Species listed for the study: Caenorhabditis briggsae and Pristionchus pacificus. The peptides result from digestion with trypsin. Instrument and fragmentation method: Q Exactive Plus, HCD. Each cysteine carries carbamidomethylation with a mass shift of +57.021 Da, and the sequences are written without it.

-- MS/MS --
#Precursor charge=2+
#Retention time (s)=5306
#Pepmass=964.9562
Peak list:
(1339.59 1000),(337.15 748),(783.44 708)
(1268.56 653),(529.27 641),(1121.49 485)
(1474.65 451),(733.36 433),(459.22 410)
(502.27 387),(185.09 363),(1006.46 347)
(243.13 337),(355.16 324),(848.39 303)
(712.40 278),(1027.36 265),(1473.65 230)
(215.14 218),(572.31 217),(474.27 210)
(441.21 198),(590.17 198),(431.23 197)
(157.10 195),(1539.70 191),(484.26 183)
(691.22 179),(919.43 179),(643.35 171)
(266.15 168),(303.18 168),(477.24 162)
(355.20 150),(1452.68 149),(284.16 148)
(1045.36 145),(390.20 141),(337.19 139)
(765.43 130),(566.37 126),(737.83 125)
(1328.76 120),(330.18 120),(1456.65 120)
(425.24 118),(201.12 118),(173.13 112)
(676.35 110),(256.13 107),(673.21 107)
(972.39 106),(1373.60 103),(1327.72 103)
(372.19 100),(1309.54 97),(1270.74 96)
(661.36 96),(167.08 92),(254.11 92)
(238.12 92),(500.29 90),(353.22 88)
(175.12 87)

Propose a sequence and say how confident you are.
ELFSIAFDSAN[+0.9840]GFPEQR - 0.99

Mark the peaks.
175.12 y1; 303.18 y2; 529.27 y4; 676.35 y5; 733.36 y6; 848.39 y7; 919.43 y8; 1006.46 y9; 1121.49 y10; 1268.56 y11; 1339.59 y12; 1452.68 y13; 1539.70 y14; 243.13 b2; 390.20 b3; 477.24 b4; 661.36 b6; 372.19 b3-H2O; 459.22 b4-H2O; 572.31 b5-H2O; 643.35 b6-H2O; 215.14 a2; 173.13 int SI-CO; 201.12 int SI; 337.15 int PEQ-H2O; 355.16 int PEQ

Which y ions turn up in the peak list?
y1, y2, y4, y5, y6, y7, y8, y9, y10, y11, y12, y13 and y14.

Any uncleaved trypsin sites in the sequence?
No.